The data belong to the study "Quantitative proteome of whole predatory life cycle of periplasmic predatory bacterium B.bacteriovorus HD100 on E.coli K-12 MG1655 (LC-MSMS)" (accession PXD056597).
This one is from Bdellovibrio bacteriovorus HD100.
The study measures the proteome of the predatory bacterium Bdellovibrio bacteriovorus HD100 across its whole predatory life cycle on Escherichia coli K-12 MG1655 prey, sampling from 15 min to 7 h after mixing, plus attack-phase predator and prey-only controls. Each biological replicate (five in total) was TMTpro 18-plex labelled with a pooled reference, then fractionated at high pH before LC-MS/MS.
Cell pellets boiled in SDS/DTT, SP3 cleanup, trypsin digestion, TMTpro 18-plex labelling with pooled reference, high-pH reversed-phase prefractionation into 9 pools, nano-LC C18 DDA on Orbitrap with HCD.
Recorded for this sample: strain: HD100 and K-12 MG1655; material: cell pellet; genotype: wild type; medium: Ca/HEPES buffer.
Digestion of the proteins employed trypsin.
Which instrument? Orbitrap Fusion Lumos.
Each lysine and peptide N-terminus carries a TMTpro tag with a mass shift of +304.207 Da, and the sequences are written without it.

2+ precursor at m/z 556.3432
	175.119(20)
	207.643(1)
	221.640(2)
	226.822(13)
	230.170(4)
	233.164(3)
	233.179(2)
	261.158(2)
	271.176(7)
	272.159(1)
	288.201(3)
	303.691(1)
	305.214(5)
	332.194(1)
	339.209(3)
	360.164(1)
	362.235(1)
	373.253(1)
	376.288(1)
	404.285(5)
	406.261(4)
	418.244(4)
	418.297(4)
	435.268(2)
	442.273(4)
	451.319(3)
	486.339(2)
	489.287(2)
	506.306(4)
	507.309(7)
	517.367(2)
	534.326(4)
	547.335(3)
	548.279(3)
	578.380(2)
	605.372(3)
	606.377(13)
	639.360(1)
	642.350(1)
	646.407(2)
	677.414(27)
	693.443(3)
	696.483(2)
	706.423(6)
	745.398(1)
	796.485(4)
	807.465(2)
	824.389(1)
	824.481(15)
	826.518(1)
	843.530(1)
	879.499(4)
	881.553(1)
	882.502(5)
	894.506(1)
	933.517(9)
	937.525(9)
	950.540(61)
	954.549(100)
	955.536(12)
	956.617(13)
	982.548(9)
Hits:
  TTVAFLR (confidence 0.99)
Theoretical neutral mass: 1110.6722 Da
Precursor error: -0.3 ppm
Intensity explained: 30%
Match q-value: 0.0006
Organism: Bdellovibrio bacteriovorus
Precursor neutral mass: 1110.672 Da
Peak assignments:
y1: 175.119
y2-NH3: 271.176
int. TVA: 272.159
y2: 288.201
tag ion: 305.214
int. AFL: 332.194
b1: 406.261
y3-NH3: 418.244
y3: 435.268
y4: 506.306
b2: 507.309
precursor-H2O++: 547.335
a3: 578.380
y5: 605.372
b3: 606.377
b4: 677.414
y6: 706.423
a5: 796.485
b5: 824.481